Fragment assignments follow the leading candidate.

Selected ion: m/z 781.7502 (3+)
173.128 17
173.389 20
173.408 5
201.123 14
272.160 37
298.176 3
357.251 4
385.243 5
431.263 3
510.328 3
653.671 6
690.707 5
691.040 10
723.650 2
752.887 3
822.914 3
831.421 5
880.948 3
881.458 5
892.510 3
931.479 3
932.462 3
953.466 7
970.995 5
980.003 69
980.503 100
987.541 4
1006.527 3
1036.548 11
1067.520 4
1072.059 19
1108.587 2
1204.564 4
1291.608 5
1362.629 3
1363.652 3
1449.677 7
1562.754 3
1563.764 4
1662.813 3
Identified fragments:
431.263  y4
953.466  y8
1067.520  y9
1204.564  y10
1291.608  y11
1362.629  y12
1449.677  y13
1562.754  y14
831.421  y15 2+
880.948  y16 2+
931.479  y17 2+
980.003  y18 2+
1036.548  y19 2+
1072.059  y20 2+
201.123  b2
272.160  b3
385.243  b4
822.914  y15-NH3 2+
970.995  y18-H2O 2+
173.128  a2
357.251  a4
298.176  internal-PTV
510.328  internal-PTVVI
881.458  y16 2+ iso1
980.503  y18 2+ iso1
1563.764  y14 iso1
Peptide matches:
1. SLALPTVVISASHNPYFDNGIK | 99%
Elemental formula: C107H167N27O32
Monoisotopic mass: 2342.2270 Da
Precursor mass error: +0.7 ppm
Intensity explained: 83%
Cleavages seen: 14 of 21
Protein match: Phosphoglucosamine mutase (glmM, A0A0D8FWV7)

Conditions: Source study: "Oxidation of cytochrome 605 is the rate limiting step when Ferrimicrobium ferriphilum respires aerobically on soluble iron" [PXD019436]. Organism(s): Ferrimicrobium acidiphilum DSM 19497. Proteins were subjected to digestion with trypsin. Setup: Orbitrap Fusion, HCD.